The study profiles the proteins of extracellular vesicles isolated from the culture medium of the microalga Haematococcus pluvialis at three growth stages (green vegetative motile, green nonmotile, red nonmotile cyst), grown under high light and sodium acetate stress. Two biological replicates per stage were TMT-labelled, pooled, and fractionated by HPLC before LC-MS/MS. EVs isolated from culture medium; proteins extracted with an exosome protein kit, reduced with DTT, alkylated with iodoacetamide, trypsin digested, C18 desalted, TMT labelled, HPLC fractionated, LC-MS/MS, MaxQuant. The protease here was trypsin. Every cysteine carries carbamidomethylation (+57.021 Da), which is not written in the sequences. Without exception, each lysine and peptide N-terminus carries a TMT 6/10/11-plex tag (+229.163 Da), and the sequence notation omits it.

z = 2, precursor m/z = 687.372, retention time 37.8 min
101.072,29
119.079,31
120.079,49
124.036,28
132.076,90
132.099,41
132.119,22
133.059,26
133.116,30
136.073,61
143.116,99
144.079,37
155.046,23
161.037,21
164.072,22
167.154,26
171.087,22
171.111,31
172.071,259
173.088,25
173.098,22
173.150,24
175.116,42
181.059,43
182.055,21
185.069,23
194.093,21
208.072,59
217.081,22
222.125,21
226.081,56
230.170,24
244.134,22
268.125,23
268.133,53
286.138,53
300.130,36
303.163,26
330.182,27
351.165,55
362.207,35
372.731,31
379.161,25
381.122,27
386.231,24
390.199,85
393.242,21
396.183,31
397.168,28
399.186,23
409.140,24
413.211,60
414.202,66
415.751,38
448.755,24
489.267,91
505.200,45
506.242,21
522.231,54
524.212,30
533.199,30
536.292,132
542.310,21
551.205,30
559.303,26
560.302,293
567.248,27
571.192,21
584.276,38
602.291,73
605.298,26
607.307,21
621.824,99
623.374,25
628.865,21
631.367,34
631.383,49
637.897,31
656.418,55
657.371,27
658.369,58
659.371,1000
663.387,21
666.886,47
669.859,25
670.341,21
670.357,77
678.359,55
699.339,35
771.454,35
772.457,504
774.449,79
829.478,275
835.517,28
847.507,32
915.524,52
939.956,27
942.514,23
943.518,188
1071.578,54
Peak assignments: 132.099 [y1 +L], 303.163 [y3 +NG], 602.291 [y6 +GNQ], 390.199 [b1 +C], 489.267 [b2 +V], 560.302 [b3 +A], 659.371 [b4 +V], 772.457 [b5 +I], 829.478 [b6 +G], 943.518 [b7 +N], 1071.578 [b8 +Q], 171.111 [y2-H2O], 286.138 [y3-NH3], 413.211 [y4-H2O], 414.202 [y4-NH3], 362.207 [a1], 915.524 [a7], 678.359 [prec-H2O++], 172.071 [internal GN], 300.130 [internal GNQ], 101.072 [Imm-Q], 230.170 [intact tag]
Call: CVAVIGNQNGL
Match confidence: 99%
Molecular formula: C55[13C]4H101N16[15N]O18S
Matched intensity: 54%
Cleavage: one end was not made by the enzyme
Order not shown by the fragments: N9-G10